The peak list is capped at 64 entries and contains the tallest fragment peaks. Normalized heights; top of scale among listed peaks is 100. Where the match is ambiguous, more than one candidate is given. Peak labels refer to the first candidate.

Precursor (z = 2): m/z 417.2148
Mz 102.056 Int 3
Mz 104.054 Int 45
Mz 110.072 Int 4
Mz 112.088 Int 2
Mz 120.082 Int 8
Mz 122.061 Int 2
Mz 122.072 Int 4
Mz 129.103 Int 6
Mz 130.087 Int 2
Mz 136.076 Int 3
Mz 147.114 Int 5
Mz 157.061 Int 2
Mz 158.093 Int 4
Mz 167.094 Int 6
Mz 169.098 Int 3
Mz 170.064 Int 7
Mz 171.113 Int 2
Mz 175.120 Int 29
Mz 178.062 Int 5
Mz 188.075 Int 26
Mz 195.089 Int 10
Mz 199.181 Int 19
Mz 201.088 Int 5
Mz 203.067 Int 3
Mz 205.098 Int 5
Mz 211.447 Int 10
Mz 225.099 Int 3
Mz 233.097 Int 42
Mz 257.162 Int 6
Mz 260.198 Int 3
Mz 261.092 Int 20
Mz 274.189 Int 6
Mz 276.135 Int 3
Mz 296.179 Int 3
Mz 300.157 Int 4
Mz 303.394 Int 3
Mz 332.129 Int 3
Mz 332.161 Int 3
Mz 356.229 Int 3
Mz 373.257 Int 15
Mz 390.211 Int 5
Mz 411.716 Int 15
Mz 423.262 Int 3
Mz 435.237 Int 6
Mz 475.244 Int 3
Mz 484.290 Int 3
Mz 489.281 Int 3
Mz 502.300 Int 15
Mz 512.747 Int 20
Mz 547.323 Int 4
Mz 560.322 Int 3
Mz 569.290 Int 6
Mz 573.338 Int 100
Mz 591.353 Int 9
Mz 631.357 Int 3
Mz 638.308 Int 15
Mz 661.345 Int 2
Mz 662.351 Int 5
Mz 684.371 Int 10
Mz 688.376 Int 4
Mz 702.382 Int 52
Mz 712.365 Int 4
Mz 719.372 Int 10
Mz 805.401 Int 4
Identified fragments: 175.120 is y1 +R; 274.189 is y2 +V; 373.257 is y3 +V; 502.300 is y4 +E; 573.338 is y5 +A; 702.382 is y6 +E; 261.092 is b2 +ME; 332.129 is b3 +A; 158.093 is y1-NH3; 257.162 is y2-NH3; 356.229 is y3-NH3; 484.290 is y4-H2O; 684.371 is y6-H2O; 233.097 is a2; 201.088 is int(EA); 300.157 is int(AEV); 102.056 is immonium E; 104.054 is immonium M; 112.088 is immonium R-NH3
Proposed peptides:
1) MEAEVVR (confidence 99%)
PTMs: none
Calculated mass: 832.4113 Da
Bonds covered: 6 of 6
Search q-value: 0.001
Source protein: Sphingosine-1-phosphate lyase (Sply, Q9V7Y2)
Position in protein: 172-178
Measured neutral mass: 832.415 Da

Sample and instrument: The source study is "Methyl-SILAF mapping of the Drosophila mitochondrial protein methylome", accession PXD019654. Sample from Drosophila melanogaster. enzyme=trypsin. Fragmented using HCD.